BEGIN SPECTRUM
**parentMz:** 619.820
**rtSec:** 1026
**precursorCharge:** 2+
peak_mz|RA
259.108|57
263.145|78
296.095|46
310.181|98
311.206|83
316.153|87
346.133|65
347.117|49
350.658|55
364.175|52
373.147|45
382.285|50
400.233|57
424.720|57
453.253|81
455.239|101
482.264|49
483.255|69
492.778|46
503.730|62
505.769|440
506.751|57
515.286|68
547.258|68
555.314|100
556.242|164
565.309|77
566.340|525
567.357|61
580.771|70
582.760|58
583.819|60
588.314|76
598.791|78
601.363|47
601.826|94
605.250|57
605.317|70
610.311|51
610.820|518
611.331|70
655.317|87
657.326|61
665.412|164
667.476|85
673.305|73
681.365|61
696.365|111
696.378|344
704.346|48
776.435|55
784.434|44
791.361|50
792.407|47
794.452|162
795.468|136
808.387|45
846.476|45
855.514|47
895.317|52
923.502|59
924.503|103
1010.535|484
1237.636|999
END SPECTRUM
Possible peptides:
1. EVSEEVAK(cam)YK, 0.70
Identified fragments: 310.181 -> y2+; 316.153 -> b3+; 453.253 -> y7-H2O++; 505.769 -> y8++; 566.340 -> y4+; 610.820 -> prec-H2O++; 665.412 -> y5+; 776.435 -> y6-H2O+; 794.452 -> y6+; 923.502 -> y7+; 1010.535 -> y8+

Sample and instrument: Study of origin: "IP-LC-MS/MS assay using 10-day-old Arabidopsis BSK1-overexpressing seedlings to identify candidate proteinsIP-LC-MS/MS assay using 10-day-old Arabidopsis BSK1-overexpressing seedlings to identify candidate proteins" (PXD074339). Source organism: Arabidopsis thaliana. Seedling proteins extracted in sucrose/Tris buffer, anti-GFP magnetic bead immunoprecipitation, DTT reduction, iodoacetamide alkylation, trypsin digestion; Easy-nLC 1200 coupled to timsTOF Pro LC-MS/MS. Conditions of this sample: material: seedlings; time: 10 days; extract: anti-GFP immunoprecipitation. Proteins were proteolysed with trypsin. The spectra come from timsTOF Pro, and fragmentation was by CID.